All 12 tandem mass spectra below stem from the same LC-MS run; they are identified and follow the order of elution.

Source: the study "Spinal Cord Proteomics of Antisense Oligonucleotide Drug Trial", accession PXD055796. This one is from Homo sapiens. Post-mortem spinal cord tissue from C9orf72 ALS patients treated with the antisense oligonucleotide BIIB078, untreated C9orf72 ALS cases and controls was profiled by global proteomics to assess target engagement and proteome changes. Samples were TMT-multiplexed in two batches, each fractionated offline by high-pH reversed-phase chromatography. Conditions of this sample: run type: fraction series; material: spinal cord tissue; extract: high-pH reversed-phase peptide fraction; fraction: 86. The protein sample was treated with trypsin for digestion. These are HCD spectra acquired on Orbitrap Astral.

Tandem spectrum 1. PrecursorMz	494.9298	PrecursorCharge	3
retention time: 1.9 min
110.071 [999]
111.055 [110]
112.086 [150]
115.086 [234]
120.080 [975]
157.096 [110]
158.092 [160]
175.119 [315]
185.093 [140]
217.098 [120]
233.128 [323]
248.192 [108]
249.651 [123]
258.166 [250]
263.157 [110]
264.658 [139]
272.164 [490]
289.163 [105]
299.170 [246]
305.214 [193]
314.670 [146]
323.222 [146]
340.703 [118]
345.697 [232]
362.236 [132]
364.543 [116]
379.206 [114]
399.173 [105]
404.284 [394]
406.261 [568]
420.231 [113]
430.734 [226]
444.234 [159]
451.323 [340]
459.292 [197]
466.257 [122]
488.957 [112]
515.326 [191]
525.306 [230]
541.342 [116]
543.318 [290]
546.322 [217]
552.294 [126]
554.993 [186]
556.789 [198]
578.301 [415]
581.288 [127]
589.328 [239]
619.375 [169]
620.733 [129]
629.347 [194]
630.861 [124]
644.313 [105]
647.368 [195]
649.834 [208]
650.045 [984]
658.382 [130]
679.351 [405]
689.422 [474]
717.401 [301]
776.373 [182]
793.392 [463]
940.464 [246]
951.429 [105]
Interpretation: [TMTpro]-THFNTAQGFR
Estimated confidence: 0.99
Mods: a TMTpro tag on the N-terminus
Precursor neutral mass: 1481.768 Da
Peak labels:
- y1+, 175.119
- y3+, 379.206
- y5+, 578.301
- y6+, 679.351
- y7+, 793.392
- y8+, 940.464
- b1+, 406.261
- b2+, 543.318
- b2++, 272.164
- b3++, 345.697
- y1-NH3+, 158.092
- y7-NH3+, 776.373
- b2-H2O+, 525.306
- b2-H2O++, 263.157
- b5-H2O++, 444.234
- a2+, 515.326
- internal-HFN, 399.173
- H immonium, 110.071
- R-NH3 immonium, 112.086
- F immonium, 120.080
- intact tag, 305.214

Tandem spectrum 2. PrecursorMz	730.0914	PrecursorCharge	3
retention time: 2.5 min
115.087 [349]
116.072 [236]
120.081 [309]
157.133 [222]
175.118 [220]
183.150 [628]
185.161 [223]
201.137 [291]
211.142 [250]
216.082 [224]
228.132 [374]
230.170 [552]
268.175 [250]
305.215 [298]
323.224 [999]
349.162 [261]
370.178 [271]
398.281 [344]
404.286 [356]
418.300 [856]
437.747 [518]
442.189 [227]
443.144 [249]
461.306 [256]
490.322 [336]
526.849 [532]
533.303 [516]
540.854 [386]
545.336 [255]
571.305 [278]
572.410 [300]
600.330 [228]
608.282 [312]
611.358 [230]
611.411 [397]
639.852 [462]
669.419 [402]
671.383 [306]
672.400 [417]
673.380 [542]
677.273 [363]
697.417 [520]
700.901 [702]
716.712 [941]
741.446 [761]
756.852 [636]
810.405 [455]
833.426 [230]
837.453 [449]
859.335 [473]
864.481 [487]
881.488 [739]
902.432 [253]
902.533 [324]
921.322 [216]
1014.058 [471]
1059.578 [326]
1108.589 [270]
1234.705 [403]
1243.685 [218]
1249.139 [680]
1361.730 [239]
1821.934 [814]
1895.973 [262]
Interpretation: [TMTpro]-IK[TMTpro]ETPSEQESK[TMTpro]
Estimated confidence: 0.90
Mods: a TMTpro tag on the N-terminus, a TMTpro tag on K2 and a TMTpro tag on K11
Precursor neutral mass: 2187.252 Da
Peak labels:
- y7+, 1108.589
- b1+, 418.300
- b3++, 490.322
- b4++, 540.854
- b7++, 697.417
- intact tag, 305.215

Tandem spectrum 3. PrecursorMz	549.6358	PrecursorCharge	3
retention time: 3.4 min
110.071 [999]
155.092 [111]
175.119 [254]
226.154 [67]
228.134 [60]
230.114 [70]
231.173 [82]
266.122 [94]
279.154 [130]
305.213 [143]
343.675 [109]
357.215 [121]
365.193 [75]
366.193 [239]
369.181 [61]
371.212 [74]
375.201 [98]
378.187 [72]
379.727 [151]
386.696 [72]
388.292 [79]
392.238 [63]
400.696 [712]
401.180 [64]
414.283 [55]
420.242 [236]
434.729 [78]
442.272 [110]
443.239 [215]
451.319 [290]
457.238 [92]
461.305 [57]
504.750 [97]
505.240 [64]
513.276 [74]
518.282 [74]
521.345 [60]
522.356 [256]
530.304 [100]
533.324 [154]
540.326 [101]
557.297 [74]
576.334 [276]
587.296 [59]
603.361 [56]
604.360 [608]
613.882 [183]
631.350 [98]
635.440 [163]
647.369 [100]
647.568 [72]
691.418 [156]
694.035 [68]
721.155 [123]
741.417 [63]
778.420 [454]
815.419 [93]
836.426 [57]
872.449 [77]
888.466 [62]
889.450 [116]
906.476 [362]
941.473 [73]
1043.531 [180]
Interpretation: [TMTpro]-DLAHQFTQVQR
Estimated confidence: 0.99
Mods: a TMTpro tag on the N-terminus
Precursor neutral mass: 1645.886 Da
Peak labels:
- y1+, 175.119
- y4+, 530.304
- y5+, 631.350
- y6+, 778.420
- y7+, 906.476
- y8+, 1043.531
- b1+, 420.242
- b2+, 533.324
- b3+, 604.360
- b4+, 741.417
- b4++, 371.212
- y4-NH3+, 513.276
- y7-H2O+, 888.466
- y7-NH3+, 889.450
- internal-TQVQ, 457.238
- internal-QFTQ, 505.240
- H immonium, 110.071
- intact tag, 305.213

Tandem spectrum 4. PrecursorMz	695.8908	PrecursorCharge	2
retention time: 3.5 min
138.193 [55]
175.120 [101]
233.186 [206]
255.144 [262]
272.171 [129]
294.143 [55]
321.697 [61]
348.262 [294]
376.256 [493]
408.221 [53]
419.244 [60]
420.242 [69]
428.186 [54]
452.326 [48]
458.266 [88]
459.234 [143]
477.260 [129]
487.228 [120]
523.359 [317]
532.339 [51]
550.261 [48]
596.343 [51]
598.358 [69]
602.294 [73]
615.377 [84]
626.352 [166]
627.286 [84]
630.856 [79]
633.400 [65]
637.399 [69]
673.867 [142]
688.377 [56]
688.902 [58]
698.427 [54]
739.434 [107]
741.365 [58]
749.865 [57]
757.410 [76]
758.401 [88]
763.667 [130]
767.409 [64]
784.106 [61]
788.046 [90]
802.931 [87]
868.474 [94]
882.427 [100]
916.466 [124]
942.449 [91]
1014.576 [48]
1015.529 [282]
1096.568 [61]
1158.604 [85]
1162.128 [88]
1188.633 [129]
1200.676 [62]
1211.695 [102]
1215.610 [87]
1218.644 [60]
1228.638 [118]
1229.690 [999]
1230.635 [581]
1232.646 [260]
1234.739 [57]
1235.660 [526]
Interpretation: [TMTpro]-AVGTPAGGGFPR
Estimated confidence: 0.99
Mods: a TMTpro tag on the N-terminus
Precursor neutral mass: 1389.767 Da
Peak labels:
- y1+, 175.120
- y2+, 272.171
- y3+, 419.244
- y8+, 758.401
- y10+, 916.466
- y11+, 1015.529
- b1+, 376.256
- b3+, 532.339
- b4+, 633.400
- y2-NH3+, 255.144
- y4-NH3+, 459.234
- y8-NH3+, 741.365
- b4-H2O+, 615.377
- a1+, 348.262

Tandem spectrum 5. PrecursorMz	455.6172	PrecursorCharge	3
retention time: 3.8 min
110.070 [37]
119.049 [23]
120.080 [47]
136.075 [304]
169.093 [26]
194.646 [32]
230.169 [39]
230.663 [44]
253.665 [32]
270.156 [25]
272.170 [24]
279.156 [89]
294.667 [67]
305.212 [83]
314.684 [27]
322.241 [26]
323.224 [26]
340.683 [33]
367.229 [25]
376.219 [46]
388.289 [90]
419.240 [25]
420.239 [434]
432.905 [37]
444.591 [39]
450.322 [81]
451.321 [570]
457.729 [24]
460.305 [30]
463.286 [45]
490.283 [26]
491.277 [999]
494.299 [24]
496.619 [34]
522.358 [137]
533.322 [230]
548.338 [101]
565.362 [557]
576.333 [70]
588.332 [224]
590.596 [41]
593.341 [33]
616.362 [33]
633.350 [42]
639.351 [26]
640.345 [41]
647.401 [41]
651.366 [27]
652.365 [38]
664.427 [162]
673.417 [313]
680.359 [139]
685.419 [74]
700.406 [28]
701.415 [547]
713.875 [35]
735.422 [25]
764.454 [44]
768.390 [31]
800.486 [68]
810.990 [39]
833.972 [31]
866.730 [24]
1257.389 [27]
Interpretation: [TMTpro]-DAPIVNK[TMTpro]
Estimated confidence: 0.99
Mods: a TMTpro tag on the N-terminus and a TMTpro tag on K7
Precursor neutral mass: 1363.830 Da
Peak labels:
- y1+, 451.321
- y2+, 565.362
- y3+, 664.427
- b1+, 420.239
- b2+, 491.277
- b3+, 588.332
- b4+, 701.415
- b5+, 800.486
- y2-NH3+, 548.338
- y3-NH3+, 647.401
- a2+, 463.286
- a4+, 673.417
- intact tag, 305.212

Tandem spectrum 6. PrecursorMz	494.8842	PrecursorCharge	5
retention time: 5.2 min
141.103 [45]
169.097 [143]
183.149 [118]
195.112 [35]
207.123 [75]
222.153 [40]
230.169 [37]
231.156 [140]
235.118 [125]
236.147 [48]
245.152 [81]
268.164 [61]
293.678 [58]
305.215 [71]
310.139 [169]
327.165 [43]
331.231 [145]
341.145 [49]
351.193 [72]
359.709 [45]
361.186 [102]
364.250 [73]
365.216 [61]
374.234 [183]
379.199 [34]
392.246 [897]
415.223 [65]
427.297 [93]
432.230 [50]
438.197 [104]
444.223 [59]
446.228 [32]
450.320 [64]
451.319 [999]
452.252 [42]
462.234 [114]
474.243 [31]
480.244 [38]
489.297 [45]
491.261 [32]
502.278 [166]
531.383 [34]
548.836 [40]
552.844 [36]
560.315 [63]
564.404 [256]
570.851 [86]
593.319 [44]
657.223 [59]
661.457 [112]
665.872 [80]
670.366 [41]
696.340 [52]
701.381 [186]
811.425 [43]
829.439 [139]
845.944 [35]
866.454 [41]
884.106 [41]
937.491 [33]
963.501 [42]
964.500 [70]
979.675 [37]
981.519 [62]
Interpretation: [TMTpro]-SPPDQPAVPHPPPSTPIK[TMTpro]
Estimated confidence: 0.99
Mods: a TMTpro tag on the N-terminus and a TMTpro tag on K18
Precursor neutral mass: 2469.385 Da
Peak labels:
- y1+, 451.319
- y2+, 564.404
- y3+, 661.457
- y3++, 331.231
- y8++, 570.851
- b1+, 392.246
- b2+, 489.297
- b4+, 701.381
- b5+, 829.439
- b14-H2O++, 845.944
- a1+, 364.250
- internal-PA-CO, 141.103
- internal-PA, 169.097
- internal-PP, 195.112
- internal-PH-CO, 207.123
- internal-PH, 235.118
- internal-PAV, 268.164
- internal-PPD, 310.139
- internal-PDQ, 341.145
- internal-PAVP, 365.216
- internal-PPPS, 379.199
- internal-PPDQ, 438.197
- internal-PPPST, 480.244
- internal-PAVPH, 502.278
- intact tag, 305.215

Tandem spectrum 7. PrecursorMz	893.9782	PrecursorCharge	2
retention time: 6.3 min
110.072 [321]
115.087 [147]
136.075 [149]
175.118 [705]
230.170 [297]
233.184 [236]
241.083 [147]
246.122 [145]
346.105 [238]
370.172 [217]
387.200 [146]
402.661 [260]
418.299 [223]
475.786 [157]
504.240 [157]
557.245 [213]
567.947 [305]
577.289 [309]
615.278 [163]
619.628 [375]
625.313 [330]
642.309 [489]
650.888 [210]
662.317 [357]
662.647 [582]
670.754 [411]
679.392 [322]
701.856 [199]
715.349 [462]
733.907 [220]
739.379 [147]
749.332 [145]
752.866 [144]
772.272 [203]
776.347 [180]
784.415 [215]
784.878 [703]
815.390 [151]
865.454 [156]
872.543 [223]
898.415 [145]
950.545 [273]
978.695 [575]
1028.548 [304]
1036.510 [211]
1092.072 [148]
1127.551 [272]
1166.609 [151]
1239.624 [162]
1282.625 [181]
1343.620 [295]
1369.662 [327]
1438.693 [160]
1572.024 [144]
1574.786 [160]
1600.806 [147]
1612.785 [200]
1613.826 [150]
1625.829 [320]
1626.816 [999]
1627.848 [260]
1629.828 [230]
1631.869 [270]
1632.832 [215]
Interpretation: [TMTpro]-LSSSTVAISYSPDR
Estimated confidence: 0.90
Mods: a TMTpro tag on the N-terminus
Precursor neutral mass: 1785.942 Da
Peak labels:
- y1+, 175.118
- y3+, 387.200
- y12+, 1282.625
- y13+, 1369.662
- b1+, 418.299
- b4+, 679.392
- b7+, 950.545
- y3-NH3+, 370.172
- Y immonium, 136.075

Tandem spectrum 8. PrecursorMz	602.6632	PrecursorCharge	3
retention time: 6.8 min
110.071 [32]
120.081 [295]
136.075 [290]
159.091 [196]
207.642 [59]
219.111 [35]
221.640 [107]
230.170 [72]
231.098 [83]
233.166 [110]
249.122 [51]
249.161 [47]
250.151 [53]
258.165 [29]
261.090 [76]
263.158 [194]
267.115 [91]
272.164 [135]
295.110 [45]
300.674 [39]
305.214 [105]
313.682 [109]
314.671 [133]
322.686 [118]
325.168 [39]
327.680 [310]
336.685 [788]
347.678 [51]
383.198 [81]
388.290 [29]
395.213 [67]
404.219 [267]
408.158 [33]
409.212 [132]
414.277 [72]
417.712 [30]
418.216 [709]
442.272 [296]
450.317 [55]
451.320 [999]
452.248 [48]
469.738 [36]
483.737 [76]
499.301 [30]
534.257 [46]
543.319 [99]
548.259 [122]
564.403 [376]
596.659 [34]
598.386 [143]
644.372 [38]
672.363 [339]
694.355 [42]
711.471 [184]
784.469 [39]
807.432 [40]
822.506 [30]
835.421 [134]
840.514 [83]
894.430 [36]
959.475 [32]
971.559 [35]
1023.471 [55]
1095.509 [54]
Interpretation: [TMTpro]-HTEYMEFLK[TMTpro]
Estimated confidence: 0.99
Mods: a TMTpro tag on the N-terminus and a TMTpro tag on K9
Precursor neutral mass: 1804.968 Da
Peak labels:
- y1+, 451.320
- y2+, 564.403
- y3+, 711.471
- y4+, 840.514
- y5+, 971.559
- b1+, 442.272
- b1++, 221.640
- b2+, 543.319
- b2++, 272.164
- b3+, 672.363
- b3++, 336.685
- b4+, 835.421
- b4++, 418.216
- b5++, 483.737
- b6+, 1095.509
- b6++, 548.259
- y4-H2O+, 822.506
- b2-H2O++, 263.158
- b3-H2O++, 327.680
- b4-H2O++, 409.212
- a1+, 414.277
- a3+, 644.372
- a4+, 807.432
- p-H2O+++, 596.659
- internal-TE, 231.098
- internal-ME, 261.090
- internal-YM-CO, 267.115
- internal-YM, 295.110
- internal-MEF, 408.158
- H immonium, 110.071
- F immonium, 120.081
- Y immonium, 136.075
- intact tag, 305.214

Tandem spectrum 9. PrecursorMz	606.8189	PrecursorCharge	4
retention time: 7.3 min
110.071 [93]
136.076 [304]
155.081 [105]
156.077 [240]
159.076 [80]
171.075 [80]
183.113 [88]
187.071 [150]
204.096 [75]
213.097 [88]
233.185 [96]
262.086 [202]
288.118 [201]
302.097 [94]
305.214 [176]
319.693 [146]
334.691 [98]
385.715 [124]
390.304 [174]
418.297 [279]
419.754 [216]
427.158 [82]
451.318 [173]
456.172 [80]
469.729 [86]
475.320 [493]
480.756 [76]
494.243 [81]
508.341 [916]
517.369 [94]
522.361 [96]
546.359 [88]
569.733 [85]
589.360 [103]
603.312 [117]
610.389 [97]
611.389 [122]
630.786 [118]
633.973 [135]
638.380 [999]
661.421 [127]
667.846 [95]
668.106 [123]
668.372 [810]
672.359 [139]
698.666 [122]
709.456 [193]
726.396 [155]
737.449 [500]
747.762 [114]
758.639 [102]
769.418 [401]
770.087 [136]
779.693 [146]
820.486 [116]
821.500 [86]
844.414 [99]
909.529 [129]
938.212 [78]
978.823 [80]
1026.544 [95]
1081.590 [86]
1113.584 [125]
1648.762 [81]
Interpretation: [TMTpro]-LGYVTADGETSGSITC[Carbamidomethyl]GK[TMTpro]
Estimated confidence: 0.99
Mods: a TMTpro tag on the N-terminus, carbamidomethylation on C16 and a TMTpro tag on K18
Precursor neutral mass: 2423.246 Da
Peak labels:
- y1+, 451.318
- y2+, 508.341
- y3+, 668.372
- y3++, 334.691
- y4+, 769.418
- y7+, 1026.544
- y8+, 1113.584
- y14++, 844.414
- b1+, 418.297
- b2+, 475.320
- b3+, 638.380
- b4+, 737.449
- b6+, 909.529
- b8+, 1081.590
- b5-H2O+, 820.486
- a1+, 390.304
- a3+, 610.389
- a4+, 709.456
- internal-AD-CO, 159.076
- internal-AD, 187.071
- internal-TC[Carbamidomethyl], 262.086
- internal-TAD, 288.118
- internal-DGE, 302.097
- Y immonium, 136.076
- intact tag, 305.214

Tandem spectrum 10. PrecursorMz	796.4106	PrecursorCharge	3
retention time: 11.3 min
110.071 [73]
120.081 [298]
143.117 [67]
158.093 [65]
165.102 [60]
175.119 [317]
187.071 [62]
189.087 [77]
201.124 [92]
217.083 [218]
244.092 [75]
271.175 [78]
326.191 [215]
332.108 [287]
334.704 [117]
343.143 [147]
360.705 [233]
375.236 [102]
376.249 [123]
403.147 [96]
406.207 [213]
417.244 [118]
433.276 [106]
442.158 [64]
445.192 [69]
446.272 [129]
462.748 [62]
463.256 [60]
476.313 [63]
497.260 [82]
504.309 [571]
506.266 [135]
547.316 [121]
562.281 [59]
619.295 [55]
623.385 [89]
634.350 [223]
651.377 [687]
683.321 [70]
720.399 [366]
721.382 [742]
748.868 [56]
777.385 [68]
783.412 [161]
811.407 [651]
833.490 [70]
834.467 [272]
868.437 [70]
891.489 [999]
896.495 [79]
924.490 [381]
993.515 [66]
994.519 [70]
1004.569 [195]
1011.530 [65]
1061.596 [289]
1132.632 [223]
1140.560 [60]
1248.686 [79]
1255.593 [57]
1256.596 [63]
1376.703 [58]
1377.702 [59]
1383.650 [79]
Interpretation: [TMTpro]-AGAFC[Carbamidomethyl]LSEDAGLGISSTASLR
Estimated confidence: 0.99
Mods: a TMTpro tag on the N-terminus and carbamidomethylation on C5
Precursor neutral mass: 2386.210 Da
Peak labels:
- y1+, 175.119
- y3+, 375.236
- y4+, 446.272
- y5+, 547.316
- y6+, 634.350
- y7+, 721.382
- y8+, 834.467
- y9+, 891.489
- y10+, 1004.569
- y11+, 1061.596
- y12+, 1132.632
- y14+, 1376.703
- b1+, 376.249
- b2+, 433.276
- b3+, 504.309
- b4+, 651.377
- b5+, 811.407
- b6+, 924.490
- b7+, 1011.530
- b8+, 1140.560
- b9+, 1255.593
- b11+, 1383.650
- y1-NH3+, 158.093
- y2-NH3+, 271.175
- b7-H2O+, 993.515
- a3+, 476.313
- a4+, 623.385
- a5+, 783.412
- a6+, 896.495
- internal-DA, 187.071
- internal-ST, 189.087
- internal-LS, 201.124
- internal-SE, 217.083
- internal-DAG, 244.092
- internal-SED, 332.108
- internal-SEDA, 403.147
- internal-LSED, 445.192
- F immonium, 120.081
- b7-H2O+ M+1, 994.519
- b9+ M+1, 1256.596
- y14+ M+1, 1377.702

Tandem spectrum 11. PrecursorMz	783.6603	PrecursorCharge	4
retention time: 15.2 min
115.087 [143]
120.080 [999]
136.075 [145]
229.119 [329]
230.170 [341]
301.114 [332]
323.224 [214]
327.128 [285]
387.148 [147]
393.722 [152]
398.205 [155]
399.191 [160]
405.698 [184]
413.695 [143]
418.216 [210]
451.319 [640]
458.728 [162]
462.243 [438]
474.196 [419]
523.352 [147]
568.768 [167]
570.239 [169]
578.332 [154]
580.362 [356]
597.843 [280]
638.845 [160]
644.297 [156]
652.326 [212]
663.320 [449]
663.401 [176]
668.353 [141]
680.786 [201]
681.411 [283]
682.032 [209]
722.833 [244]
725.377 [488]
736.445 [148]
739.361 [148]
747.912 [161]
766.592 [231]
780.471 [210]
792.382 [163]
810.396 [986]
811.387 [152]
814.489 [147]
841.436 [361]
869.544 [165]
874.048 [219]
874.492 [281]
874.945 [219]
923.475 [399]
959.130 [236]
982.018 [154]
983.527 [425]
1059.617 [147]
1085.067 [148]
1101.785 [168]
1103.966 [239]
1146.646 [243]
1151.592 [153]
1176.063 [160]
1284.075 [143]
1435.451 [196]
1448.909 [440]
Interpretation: [TMTpro]-DDQFLLDGQLLPDNFIAAC[Carbamidomethyl]TEK[TMTpro]
Estimated confidence: 0.90
Mods: a TMTpro tag on the N-terminus, carbamidomethylation on C19 and a TMTpro tag on K22
Precursor neutral mass: 3130.612 Da
Peak labels:
- y1+, 451.319
- y2+, 580.362
- y3+, 681.411
- y4+, 841.436
- y6+, 983.527
- b3+, 663.320
- b4+, 810.396
- b5+, 923.475
- b7+, 1151.592
- y3-H2O+, 663.401
- y15-H2O++, 982.018
- b4-H2O+, 792.382
- internal-DGQ, 301.114
- internal-PDN, 327.128
- internal-PDNF, 474.196
- F immonium, 120.080

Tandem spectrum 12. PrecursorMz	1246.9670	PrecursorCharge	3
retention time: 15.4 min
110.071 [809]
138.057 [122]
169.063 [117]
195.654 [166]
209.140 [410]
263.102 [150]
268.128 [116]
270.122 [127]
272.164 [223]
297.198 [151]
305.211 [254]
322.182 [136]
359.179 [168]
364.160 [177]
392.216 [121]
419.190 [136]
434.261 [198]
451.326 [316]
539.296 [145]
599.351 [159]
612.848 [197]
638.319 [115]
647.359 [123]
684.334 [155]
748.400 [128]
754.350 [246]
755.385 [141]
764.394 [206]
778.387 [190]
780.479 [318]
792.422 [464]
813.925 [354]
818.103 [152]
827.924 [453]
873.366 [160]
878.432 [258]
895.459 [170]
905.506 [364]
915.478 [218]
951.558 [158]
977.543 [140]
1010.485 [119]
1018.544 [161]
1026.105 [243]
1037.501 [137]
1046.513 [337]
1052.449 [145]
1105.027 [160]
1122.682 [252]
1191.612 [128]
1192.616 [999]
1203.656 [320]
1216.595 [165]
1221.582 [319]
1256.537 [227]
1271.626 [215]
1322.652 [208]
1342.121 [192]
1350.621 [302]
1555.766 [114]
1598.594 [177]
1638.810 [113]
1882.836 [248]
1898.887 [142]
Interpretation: [TMTpro]-EMNLIATDPEHVYQFDDFFTLQDTLK[TMTpro]
Estimated confidence: 0.90
Mods: a TMTpro tag on the N-terminus and a TMTpro tag on K26
Precursor neutral mass: 3737.879 Da
Peak labels:
- y1+, 451.326
- y4+, 780.479
- y7+, 1122.682
- b1+, 434.261
- b4+, 792.422
- b5+, 905.506
- b8+, 1192.616
- b11+, 1555.766
- b11++, 778.387
- b12++, 827.924
- y17-H2O++, 1216.595
- y19-H2O++, 1322.652
- b20-H2O++, 1350.621
- internal-PEH, 364.160
- internal-PEHVYQ, 754.350
- H immonium, 110.071
- intact tag, 305.211